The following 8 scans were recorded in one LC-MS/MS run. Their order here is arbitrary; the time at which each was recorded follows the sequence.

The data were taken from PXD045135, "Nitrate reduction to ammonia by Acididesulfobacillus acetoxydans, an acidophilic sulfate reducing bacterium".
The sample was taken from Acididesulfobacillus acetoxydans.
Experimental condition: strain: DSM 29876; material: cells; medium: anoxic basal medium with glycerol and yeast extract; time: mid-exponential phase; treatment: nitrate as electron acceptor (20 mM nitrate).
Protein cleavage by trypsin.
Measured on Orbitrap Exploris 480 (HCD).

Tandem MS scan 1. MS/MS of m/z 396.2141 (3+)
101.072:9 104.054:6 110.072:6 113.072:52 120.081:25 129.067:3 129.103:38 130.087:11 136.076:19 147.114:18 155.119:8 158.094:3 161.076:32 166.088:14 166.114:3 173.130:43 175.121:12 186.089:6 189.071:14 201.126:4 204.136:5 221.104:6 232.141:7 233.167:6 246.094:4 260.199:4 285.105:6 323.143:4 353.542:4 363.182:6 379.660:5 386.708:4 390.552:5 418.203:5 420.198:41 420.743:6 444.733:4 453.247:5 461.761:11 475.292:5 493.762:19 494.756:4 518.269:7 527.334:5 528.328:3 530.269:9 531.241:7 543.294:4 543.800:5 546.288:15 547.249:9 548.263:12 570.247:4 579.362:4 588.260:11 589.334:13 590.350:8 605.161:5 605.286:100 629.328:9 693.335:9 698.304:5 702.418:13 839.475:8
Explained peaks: 173.130 = a2; 129.103 = y1-H2O; 493.762 = y8++; 147.114 = y1; 589.334 = y5; 702.418 = y6; 461.761 = y8-CH4SO++; 130.087 = y1-NH3; 101.072 = Q immonium; 839.475 = y7; 110.072 = H immonium; 104.054 = M immonium; 543.800 = y9++ isotope; 475.292 = y4; 201.126 = b2; 260.199 = y2; 543.294 = y9++
Leading candidate: TVM[+15.9949]HINSQIK
Match confidence: confident, 99%
Eluted at 6.5 min

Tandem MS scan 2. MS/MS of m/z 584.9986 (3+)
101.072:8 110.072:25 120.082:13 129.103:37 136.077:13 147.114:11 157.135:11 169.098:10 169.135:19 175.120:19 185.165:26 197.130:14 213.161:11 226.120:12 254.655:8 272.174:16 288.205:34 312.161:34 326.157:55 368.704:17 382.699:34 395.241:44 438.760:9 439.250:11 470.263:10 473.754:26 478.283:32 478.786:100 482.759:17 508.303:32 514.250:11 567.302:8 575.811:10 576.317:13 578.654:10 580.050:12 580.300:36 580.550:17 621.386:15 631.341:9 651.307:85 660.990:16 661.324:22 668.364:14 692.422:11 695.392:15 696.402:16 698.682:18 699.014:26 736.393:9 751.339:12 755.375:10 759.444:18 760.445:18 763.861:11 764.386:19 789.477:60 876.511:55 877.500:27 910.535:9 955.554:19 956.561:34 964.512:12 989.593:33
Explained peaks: 651.307 = b5; 789.477 = y7; 326.157 = b5++; 876.511 = y8; 395.241 = y7++; 382.699 = b6++; 989.593 = y9; 508.303 = y4; 473.754 = b8-H2O++; 110.072 = H immonium; 169.135 = internal-VP-CO; 175.120 = y1; 764.386 = b6; 482.759 = b8++; 272.174 = y2; 621.386 = y5; 197.130 = internal-VP; 964.512 = b8; 692.422 = y6; 514.250 = b4; 169.098 = internal-PA; 736.393 = a6; 438.760 = y8++; 254.655 = y4++
Leading candidate: ERPMHILSPAIHVPR
Match confidence: confident, 98%
Eluted at 20.1 min

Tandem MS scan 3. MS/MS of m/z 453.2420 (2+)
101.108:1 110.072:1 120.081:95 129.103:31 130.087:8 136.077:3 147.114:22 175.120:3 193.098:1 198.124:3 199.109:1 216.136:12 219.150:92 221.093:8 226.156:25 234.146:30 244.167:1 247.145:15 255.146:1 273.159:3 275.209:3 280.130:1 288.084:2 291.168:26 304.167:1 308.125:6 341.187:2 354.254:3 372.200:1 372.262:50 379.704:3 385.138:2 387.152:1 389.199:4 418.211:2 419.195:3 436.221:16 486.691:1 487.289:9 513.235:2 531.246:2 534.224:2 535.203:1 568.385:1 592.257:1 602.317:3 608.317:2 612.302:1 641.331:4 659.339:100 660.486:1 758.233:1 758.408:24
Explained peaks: 659.339 = y6; 120.081 = F immonium; 219.150 = a2; 372.262 = y3; 129.103 = y1-H2O; 226.156 = internal-PK; 758.408 = y7; 147.114 = y1; 247.145 = b2; 487.289 = y4; 130.087 = y1-NH3; 641.331 = y6-H2O; 275.209 = y2; 354.254 = y3-H2O; 602.317 = y5; 419.195 = b4; 379.704 = y7++; 385.138 = internal-GDDP; 534.224 = b5; 288.084 = internal-GDD; 304.167 = b3; 387.152 = internal-VGDD; 101.108 = K immonium
Leading candidate: FVGDDPKK
Match confidence: confident, 99%
Eluted at 5.4 min

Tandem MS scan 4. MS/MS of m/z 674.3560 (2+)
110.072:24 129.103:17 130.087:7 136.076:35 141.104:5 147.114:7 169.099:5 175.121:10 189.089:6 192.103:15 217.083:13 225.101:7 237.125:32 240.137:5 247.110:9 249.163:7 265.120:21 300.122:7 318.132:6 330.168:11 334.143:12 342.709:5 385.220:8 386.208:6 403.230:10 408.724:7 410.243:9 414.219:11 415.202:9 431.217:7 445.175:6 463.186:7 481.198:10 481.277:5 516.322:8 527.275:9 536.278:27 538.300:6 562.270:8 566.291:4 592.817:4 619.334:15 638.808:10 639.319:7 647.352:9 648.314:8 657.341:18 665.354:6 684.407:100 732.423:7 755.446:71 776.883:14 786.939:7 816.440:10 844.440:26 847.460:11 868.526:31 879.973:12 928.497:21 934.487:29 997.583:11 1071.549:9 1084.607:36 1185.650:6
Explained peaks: 136.076 = Y immonium; 934.487 = y8; 536.278 = y9++; 110.072 = H immonium; 619.334 = y5; 330.168 = internal-DIT; 414.219 = b3; 847.460 = y7; 175.121 = y1; 1071.549 = y9; 527.275 = y9-H2O++; 431.217 = internal-DITT; 249.163 = a2; 732.423 = y6; 665.354 = parent-H2O++; 592.817 = y10++
Leading candidate: YLHSDITTLER
Match confidence: confident, 99%
Further peaks fit a co-eluting peptide: YTSEIAPALQQK/2 at m/z 674.86, with 147.114 = y1; 265.120 = b2; 403.230 = y3; 481.198 = b4; 684.407 = y6; 755.446 = y7; 868.526 = y8; 1084.607 = y10; 1185.650 = y11
Eluted at 17.0 min

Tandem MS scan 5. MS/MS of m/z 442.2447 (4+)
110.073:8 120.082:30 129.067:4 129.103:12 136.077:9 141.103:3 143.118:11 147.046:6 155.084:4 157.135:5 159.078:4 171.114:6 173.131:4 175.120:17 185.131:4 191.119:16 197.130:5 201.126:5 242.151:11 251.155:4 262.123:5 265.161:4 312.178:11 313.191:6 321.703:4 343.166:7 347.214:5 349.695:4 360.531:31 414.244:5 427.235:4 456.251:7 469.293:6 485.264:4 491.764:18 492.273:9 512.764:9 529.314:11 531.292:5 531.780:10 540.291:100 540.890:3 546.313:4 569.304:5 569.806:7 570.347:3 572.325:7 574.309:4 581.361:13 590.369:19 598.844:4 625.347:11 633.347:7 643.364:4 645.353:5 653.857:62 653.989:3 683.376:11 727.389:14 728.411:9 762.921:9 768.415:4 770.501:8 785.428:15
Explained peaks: 540.291 = y9++; 653.857 = y12++; 360.531 = y9+++; 120.082 = F immonium; 491.764 = y8++; 175.120 = y1; 727.389 = y13++; 242.151 = b3; 625.347 = y11++; 312.178 = y2; 143.118 = internal-GL-CO; 531.780 = y9-NH3++; 762.921 = y14++; 110.073 = H immonium; 456.251 = y7++; 171.114 = internal-GL; 313.191 = b4; 262.123 = internal-FGG; 157.135 = internal-LA-CO; 531.292 = b16+++; 645.353 = y12-NH3++; 485.264 = y13+++; 185.131 = internal-LA; 129.067 = b2; 598.844 = b13++; 574.309 = b7
Leading candidate: AGLAFGGIPAGKREEHR
Match confidence: confident, 99%
Eluted at 13.9 min

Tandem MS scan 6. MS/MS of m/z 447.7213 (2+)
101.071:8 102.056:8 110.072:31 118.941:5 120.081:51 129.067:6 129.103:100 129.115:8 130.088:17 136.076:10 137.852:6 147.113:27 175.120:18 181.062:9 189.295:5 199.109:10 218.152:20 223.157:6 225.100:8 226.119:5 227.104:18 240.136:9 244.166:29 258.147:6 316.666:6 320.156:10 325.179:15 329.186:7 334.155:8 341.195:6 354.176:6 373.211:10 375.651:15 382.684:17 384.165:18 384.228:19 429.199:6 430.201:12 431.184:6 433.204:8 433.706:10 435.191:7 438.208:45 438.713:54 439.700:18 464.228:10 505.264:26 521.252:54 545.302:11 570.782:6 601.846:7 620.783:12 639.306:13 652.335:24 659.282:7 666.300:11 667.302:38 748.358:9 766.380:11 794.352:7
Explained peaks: 129.103 = y1-H2O; 438.713 = parent-H2O++; 120.081 = F immonium; 147.113 = y1; 505.264 = y5; 652.335 = y6; 218.152 = y2; 130.088 = y1-NH3; 766.380 = y7; 748.358 = y7-H2O; 101.071 = a1; 102.056 = E immonium; 225.100 = b2-H2O; 329.186 = y3-H2O; 659.282 = b6-H2O; 435.191 = internal-FGTE; 429.199 = b4-H2O
Leading candidate: QNFGTEAK
Match confidence: confident, 99%
Eluted at 6.6 min

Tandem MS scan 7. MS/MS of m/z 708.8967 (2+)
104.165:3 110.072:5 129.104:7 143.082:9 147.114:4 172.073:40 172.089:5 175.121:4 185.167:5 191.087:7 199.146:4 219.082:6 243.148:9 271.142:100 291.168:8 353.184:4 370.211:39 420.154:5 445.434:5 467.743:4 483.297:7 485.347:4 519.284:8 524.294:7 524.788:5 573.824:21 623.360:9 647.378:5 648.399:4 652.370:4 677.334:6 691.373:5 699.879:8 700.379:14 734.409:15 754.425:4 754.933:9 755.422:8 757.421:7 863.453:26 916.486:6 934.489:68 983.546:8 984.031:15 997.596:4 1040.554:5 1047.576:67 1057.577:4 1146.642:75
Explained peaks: 271.142 = b3; 1146.642 = y11; 934.489 = y9; 1047.576 = y10; 172.073 = b2; 370.211 = b4; 863.453 = y8; 573.824 = y11++; 734.409 = y7; 700.379 = parent-NH3++; 243.148 = a3; 623.360 = y12++; 519.284 = y5; 291.168 = y3; 129.104 = y1-H2O; 483.297 = b5; 524.294 = y10++; 916.486 = y9-H2O; 647.378 = y6; 147.114 = y1; 353.184 = b4-NH3; 199.146 = internal-VV
Leading candidate: NGVVLAESKVESGK
Match confidence: confident, 99%
Eluted at 11.7 min

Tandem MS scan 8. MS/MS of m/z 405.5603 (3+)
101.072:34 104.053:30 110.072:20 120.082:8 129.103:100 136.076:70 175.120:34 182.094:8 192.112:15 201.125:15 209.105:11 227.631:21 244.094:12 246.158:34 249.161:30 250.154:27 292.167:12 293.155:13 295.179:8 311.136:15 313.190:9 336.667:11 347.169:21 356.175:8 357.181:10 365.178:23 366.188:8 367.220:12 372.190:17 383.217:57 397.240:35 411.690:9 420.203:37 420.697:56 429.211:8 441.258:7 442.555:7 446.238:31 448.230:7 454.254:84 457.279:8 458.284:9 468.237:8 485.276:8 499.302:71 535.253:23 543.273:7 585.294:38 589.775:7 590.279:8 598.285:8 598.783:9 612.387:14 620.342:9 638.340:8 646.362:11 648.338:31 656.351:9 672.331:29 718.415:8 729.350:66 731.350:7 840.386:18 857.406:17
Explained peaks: 175.120 = y1; 101.072 = Q immonium; 446.238 = y4; 347.169 = y3; 656.351 = b6; 429.211 = y4-NH3; 638.340 = b6-H2O; 441.258 = b4
Leading candidate: RLNGQSLVGDR
Match confidence: confident, 99%
Further peaks fit a co-eluting peptide: LYKQDIQGSMAHAR/4 at m/z 405.21, with 246.158 = y2; 383.217 = y3; 454.254 = y4; 585.294 = y5; 648.338 = b5; 672.331 = y6; 729.350 = y7; 857.406 = y8
Eluted at 10.2 min